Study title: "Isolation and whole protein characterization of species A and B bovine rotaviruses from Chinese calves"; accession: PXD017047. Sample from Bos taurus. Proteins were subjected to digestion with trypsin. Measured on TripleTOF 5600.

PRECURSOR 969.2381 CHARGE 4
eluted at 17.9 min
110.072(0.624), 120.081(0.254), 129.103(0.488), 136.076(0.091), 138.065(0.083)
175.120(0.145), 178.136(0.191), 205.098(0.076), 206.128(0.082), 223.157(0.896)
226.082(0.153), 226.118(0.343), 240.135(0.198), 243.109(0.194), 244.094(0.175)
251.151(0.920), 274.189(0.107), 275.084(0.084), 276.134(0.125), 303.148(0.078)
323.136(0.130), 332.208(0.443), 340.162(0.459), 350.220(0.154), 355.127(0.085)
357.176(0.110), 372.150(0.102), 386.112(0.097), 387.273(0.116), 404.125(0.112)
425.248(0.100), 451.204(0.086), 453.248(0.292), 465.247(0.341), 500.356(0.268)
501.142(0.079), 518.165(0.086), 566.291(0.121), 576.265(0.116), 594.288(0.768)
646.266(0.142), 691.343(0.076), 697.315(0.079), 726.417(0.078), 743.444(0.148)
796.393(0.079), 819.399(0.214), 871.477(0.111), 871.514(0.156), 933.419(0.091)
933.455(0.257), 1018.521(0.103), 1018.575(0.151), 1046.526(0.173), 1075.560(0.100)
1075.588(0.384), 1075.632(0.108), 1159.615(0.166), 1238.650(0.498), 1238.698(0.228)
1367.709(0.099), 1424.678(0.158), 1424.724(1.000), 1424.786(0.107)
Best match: HLVDEPQNLIKQNC[Carbamidomethyl]DQFEKLGEYGFQNELIVR [99%]
Formula: C171H265N47O54S
Share of listed intensity explained: 77%
Protein's organism: Bos taurus
Observed mass: 3872.923 Da
Stretches of unproven order: H1-L2, K11-L20, N27-E28
Peak assignments: 110.07 Imm-H; 120.08 Imm-F; 136.08 Imm-Y; 175.12 y1; 205.10 GF internal; 223.16 a2; 226.12 PQ internal; 243.11 QN internal; 244.09 DQ internal; 251.15 b2; 274.19 y2; 275.08 NC[Carbamidomethyl] internal; 276.13 QF internal; 332.21 b3-H2O; 340.16 PQN internal; 350.22 b3; 357.18 NEL internal; 372.15 QNE internal; 387.27 y3; 404.13 C[Carbamidomethyl]DQ internal; 453.25 PQNL internal; 465.25 b4; 500.36 y4; 518.17 QNC[Carbamidomethyl]D internal; 566.29 a5; 594.29 b5; 691.34 b6; 726.42 y6-NH3; 743.44 y6; 819.40 b7; 871.51 y7; 933.46 b8; 1018.58 y8; 1046.53 b9; 1075.59 y9; 1159.62 b10; 1238.65 y10; 1367.71 y11; 1424.72 y12